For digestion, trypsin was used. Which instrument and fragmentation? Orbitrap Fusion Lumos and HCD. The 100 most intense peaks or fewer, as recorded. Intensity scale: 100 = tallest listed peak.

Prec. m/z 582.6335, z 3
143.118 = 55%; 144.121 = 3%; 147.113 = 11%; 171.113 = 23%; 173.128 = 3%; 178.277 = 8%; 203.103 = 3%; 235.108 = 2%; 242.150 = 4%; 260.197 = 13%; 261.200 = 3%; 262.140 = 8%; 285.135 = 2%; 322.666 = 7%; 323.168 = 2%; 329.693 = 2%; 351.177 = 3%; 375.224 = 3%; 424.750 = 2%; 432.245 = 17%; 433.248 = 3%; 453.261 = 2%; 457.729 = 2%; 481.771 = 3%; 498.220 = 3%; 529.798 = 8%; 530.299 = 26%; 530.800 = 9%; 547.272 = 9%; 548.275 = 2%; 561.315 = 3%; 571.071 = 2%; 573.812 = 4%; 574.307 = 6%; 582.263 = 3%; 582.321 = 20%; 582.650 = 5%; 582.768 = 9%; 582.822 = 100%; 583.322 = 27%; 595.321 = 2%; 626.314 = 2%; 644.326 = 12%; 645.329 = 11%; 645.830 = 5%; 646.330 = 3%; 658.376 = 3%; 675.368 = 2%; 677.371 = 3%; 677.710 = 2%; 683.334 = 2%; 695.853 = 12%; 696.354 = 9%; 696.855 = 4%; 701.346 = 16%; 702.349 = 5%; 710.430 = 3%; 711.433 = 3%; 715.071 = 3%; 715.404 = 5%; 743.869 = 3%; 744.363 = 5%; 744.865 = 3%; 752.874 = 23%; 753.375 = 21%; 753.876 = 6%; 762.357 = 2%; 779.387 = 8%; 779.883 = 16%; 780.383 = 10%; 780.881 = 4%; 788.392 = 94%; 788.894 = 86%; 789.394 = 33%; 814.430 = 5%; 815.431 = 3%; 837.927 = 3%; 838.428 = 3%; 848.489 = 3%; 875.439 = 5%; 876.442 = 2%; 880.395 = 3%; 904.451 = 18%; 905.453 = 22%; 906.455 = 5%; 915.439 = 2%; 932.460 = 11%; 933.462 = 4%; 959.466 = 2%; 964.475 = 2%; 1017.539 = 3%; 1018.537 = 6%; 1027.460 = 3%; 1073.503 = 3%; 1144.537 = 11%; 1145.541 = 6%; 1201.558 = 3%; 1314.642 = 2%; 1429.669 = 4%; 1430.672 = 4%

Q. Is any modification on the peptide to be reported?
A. Modified: yes (deamidation on N13).

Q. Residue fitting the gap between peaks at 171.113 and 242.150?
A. The gap comes to 71.037. The residue that fits is alanine (A), residue mass 71.037.

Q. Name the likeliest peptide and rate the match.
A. AVANTMRTSLGPN[Deamidated]GLDK, very high, 99%

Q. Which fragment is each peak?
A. y1 at 147.113, y2 at 262.140, y3 at 375.224, y4 at 432.245, y5 at 547.272, y6 at 644.326, y6++ at 322.666, y7 at 701.346, y7++ at 351.177, y8 at 814.430, y13++ at 695.853, y14++ at 752.874, y15++ at 788.392, y16++ at 837.927, b2 at 171.113, b3 at 242.150, b9 at 932.460, b13 at 1314.642, y6-H2O at 626.314, y7-H2O at 683.334, y14-H2O++ at 743.869, y14-NH3++ at 744.363, y15-H2O++ at 779.387, y15-NH3++ at 779.883, b9-NH3 at 915.439, b9-H2O++ at 457.729, a2 at 143.118, internal PN[Deamidated]GLD at 498.220, a2 iso1 at 144.121, y6++ iso1 at 323.168, y4 iso1 at 433.248, y5 iso1 at 548.275, y13++ iso1 at 696.354, y13++ iso2 at 696.855, y7 iso1 at 702.349, y14-NH3++ iso1 at 744.865, y14++ iso1 at 753.375, y14++ iso2 at 753.876, y15-NH3++ iso1 at 780.383, y15-NH3++ iso2 at 780.881, y15++ iso1 at 788.894, y15++ iso2 at 789.394, y8 iso1 at 815.431, y16++ iso1 at 838.428, b9 iso1 at 933.462